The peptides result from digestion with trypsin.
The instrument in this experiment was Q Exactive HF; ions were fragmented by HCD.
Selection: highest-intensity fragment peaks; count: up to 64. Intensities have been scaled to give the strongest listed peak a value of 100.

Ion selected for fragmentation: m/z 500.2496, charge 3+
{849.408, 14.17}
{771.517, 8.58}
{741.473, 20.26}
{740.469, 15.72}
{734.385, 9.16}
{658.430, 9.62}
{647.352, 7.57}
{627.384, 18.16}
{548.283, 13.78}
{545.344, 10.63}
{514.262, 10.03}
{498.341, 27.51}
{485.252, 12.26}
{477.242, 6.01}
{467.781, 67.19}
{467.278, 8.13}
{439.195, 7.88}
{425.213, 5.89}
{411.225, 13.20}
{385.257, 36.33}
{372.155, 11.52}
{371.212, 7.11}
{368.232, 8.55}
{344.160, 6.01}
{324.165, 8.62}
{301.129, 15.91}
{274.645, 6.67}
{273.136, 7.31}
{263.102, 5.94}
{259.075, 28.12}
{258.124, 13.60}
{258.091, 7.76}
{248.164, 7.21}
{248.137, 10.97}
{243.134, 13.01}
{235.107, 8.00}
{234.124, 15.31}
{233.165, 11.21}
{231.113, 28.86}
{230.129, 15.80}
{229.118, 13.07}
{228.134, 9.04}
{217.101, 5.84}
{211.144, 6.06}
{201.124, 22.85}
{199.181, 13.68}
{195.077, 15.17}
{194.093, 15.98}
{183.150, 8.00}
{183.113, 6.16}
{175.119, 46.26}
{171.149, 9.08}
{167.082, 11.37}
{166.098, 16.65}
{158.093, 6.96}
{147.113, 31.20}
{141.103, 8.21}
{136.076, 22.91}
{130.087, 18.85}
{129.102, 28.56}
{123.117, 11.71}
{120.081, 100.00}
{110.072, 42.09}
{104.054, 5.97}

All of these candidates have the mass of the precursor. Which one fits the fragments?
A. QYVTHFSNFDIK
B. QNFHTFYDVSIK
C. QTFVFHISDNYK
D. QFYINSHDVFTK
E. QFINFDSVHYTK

Choice E, QFINFDSVHYTK. Ion matches (b and y): 1 for A, 1 for B, 1 for C, 3 for D and 9 for E.

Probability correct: 99%
Peak assignments: 147.113 is y1 | 248.164 is y2 | 411.225 is y3 | 548.283 is y4 | 274.645 is y4++ | 647.352 is y5 | 734.385 is y6 | 849.408 is y7 | 425.213 is y7++ | 129.102 is y1-H2O | 130.087 is y1-NH3 | 258.124 is b2-H2O | 371.212 is b3-H2O | 485.252 is b4-H2O | 248.137 is a2 | 324.165 is internal SVH | 439.195 is internal DSVH | 110.072 is H immonium | 120.081 is F immonium | 136.076 is Y immonium